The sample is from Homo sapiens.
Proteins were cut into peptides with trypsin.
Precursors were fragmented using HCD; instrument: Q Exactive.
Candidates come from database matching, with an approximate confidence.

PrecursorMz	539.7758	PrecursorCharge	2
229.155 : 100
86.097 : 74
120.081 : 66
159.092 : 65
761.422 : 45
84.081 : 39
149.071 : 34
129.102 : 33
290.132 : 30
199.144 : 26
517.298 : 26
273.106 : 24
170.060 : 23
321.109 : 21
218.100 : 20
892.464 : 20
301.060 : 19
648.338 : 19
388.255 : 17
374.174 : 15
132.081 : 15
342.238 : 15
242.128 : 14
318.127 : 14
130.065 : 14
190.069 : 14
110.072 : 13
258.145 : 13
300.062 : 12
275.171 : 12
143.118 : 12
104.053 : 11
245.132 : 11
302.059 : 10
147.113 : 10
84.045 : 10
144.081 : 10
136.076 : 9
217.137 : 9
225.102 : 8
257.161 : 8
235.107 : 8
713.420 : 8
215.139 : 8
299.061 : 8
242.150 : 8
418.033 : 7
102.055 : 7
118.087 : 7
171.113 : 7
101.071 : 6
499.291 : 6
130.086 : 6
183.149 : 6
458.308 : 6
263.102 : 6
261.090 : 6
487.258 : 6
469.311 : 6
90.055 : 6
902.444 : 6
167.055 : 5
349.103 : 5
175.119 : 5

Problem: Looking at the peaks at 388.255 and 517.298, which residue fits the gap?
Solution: The gap amounts to 129.043; the matching residue is glutamate (E) at residue mass 129.043.

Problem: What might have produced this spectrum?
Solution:
- WMLMELQK - 0.99

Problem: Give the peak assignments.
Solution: 84.045 imm(E-H2O) | 84.081 imm(K-NH3) | 86.097 imm(L/I) | 101.071 imm(Q) | 102.055 imm(E) | 104.053 imm(M) | 129.102 y1-H2O | 130.086 y1-NH3 | 147.113 y1 | 159.092 imm(W) | 257.161 y2-H2O | 258.145 y2-NH3 | 275.171 y2 | 290.132 a2 | 318.127 b2 | 374.174 internal LME | 388.255 y3 | 487.258 internal LMEL | 499.291 y4-H2O | 517.298 y4 | 648.338 y5 | 761.422 y6 | 892.464 y7

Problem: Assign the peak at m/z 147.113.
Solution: The ion observed at m/z 147.113 is y1. It represents the last residue (K), charge 1+.

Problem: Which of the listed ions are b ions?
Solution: b2.

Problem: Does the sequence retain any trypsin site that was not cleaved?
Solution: There are none.